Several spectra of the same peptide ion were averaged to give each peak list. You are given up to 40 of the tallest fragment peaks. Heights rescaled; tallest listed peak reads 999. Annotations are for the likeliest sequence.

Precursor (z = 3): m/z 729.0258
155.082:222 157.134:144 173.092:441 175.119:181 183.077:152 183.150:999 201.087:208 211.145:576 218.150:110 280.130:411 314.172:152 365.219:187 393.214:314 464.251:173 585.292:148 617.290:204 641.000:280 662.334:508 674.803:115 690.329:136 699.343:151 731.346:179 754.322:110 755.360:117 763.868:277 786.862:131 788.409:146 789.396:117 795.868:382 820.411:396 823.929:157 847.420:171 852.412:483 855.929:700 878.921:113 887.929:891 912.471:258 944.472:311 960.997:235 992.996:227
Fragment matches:
* 218.150 = y2 +AK
* 754.322 = y6
* 617.290 = y10^2
* 674.803 = y11^2 +D
* 731.346 = y12^2 +L
* 795.868 = y13^2 +E
* 852.412 = y14^2 +I
* 887.929 = y15^2 +A
* 944.472 = y16^2 +L
* 992.996 = y17^2 +P
* 662.334 = y17^3
* 201.087 = b2 +EA
* 690.329 = y6-64
* 789.396 = y7-64
* 585.292 = y10-64^2
* 699.343 = y12-64^2
* 763.868 = y13-64^2
* 786.862 = y13-18^2
* 820.411 = y14-64^2
* 855.929 = y15-64^2
* 878.921 = y15-18^2
* 912.471 = y16-64^2
* 960.997 = y17-64^2
* 183.077 = b2-18
* 280.130 = b3-18
* 393.214 = b4-18
* 464.251 = b5-18
* 173.092 = a2
* 183.150 = int PL-28
* 211.145 = int PL
* 314.172 = int AIE
ID: EAPLAIELDHDKVM(+15.99)NM(+15.99)QAK (prob. 99%)
Modified residues: oxidation on M14 and oxidation on M16
Elemental formula: C92H153N25O32S2
Calculated mass: 2184.0555 Da
Bond coverage: 10 of 18
Taxon: Escherichia coli

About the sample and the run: The specimen is from Escherichia coli. The fragmentation method was HCD.